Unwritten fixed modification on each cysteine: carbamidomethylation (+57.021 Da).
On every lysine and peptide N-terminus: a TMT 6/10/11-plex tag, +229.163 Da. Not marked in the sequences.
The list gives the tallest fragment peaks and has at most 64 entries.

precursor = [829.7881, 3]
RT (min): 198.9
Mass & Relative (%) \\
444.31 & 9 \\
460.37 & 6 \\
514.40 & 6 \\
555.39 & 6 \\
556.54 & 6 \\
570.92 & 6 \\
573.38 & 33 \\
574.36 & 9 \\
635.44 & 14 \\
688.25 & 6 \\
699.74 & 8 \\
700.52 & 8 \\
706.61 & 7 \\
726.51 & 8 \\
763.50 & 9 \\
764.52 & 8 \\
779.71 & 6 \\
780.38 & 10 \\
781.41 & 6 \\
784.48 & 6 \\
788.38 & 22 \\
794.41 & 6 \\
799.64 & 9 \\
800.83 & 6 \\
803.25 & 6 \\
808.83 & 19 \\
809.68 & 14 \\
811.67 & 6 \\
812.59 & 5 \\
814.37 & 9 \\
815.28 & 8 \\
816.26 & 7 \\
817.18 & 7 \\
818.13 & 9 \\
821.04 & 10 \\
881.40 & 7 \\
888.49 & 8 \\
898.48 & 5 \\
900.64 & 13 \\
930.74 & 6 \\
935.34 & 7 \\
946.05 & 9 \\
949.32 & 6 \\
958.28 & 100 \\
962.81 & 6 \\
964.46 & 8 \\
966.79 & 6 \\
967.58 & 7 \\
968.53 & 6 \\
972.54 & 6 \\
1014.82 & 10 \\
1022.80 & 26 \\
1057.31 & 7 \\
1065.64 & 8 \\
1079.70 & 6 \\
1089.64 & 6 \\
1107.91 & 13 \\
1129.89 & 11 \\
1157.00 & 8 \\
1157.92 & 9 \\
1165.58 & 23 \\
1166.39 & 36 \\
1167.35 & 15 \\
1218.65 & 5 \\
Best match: ETIPKLEECIQDELGVR (firm, 99%)
Modifications: only the fixed ones
Elemental formula: C102[13C]8H185N25[15N]2O35S
Precursor mass error: -1.3 ppm
Share of listed intensity explained: 36%
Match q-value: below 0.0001
Protein match: Regulator of microtubule dynamics protein 2 (Rmdn2, Q498D5)
Taxon: Rattus norvegicus
Peak assignments: {"444.31": "y4", "460.37": "b2", "573.38": "y5 or b3", "635.44": "b7²⁺", "688.25": "y6", "780.38": "b9²⁺", "900.64": "b11²⁺ or y13-H2O²⁺", "958.28": "y14²⁺ or b12²⁺", "1014.82": "y15²⁺", "1022.80": "b13²⁺", "1089.64": "y9", "1107.91": "b15²⁺", "1218.65": "y10"}

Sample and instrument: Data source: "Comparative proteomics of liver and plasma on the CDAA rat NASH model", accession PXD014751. The sample was taken from Rattus norvegicus. Recorded for this sample: strain: Han Wistar (RjHan:WI); time: 12 weeks on diet; diet: CDAA and CSAA animals mixed in one TMT plex. The enzyme used for digestion was trypsin. MS instrument: Orbitrap Fusion Lumos | fragmentation: CID. MS2 resolution: low (0.5 m/z tolerance).